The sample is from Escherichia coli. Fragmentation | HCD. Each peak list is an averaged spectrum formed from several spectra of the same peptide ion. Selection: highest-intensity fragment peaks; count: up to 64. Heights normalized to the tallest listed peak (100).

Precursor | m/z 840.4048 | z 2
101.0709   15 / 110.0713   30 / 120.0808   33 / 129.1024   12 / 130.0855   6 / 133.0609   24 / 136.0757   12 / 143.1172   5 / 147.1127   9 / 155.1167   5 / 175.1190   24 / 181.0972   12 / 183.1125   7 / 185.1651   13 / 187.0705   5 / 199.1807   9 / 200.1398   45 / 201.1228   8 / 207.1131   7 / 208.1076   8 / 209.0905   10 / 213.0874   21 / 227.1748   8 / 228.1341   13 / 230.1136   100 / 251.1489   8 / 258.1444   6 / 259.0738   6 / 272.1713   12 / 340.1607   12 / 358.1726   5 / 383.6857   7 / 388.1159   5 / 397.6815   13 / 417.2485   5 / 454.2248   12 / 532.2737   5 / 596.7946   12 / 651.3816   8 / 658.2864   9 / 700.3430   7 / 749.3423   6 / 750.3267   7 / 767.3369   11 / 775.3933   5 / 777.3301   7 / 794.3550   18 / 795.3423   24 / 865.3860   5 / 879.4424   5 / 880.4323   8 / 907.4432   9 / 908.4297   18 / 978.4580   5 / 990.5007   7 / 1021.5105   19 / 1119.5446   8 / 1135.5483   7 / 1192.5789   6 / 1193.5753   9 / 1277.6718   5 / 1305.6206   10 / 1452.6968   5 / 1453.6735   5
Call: NIFADESHDIYTVR
How sure: almost certain, 99%
Chemical formula: C74H110N20O25; Explained intensity: 24%; Bond coverage: 5 of 13; Taxon: Escherichia coli; Order taken from the database: N1-I2, F3-D5, S7-D9, I10-V13
Peak labels: y1 = 175.1190, y5 = 651.3816, y8 = 990.5007, y9 = 1119.5446, b2 = 228.1341, b3-NH3 = 358.1726, a2 = 200.1398, imm. H = 110.0713, imm. F = 120.0808, imm. Y = 136.0757